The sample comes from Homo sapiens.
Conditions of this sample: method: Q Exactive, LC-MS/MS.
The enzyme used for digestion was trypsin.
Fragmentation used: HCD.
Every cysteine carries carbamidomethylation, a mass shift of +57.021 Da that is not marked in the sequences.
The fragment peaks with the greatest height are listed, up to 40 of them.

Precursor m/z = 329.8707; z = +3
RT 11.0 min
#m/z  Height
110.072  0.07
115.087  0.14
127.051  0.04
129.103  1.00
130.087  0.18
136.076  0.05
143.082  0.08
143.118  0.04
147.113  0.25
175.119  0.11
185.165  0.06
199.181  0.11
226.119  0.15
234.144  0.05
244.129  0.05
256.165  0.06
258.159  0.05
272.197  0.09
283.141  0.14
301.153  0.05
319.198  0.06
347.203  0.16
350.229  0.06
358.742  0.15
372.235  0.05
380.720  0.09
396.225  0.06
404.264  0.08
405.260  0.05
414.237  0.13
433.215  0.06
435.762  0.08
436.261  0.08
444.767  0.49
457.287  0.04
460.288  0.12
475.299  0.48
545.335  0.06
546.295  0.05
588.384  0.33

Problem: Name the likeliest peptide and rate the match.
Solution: VGDKIATRK
Confidence: very high
Also possible: none

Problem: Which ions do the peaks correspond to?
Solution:
129.103	a2
130.087	y1-NH3
147.113	y1
244.129	a3
258.159	TR internal
301.153	GDK internal
350.229	y6-NH3^2
358.742	y6^2
404.264	y3
414.237	GDKI internal
435.762	y8-H2O^2
436.261	y8-H2O^2 M+1
444.767	y8^2
457.287	y4-H2O
475.299	y4
588.384	y5

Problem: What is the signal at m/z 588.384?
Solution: The signal at m/z 588.384 is annotated y5: the last 5 residues (IATRK), charge 1+.

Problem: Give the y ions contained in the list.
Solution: y1, y3, y4, y5, y6 and y8.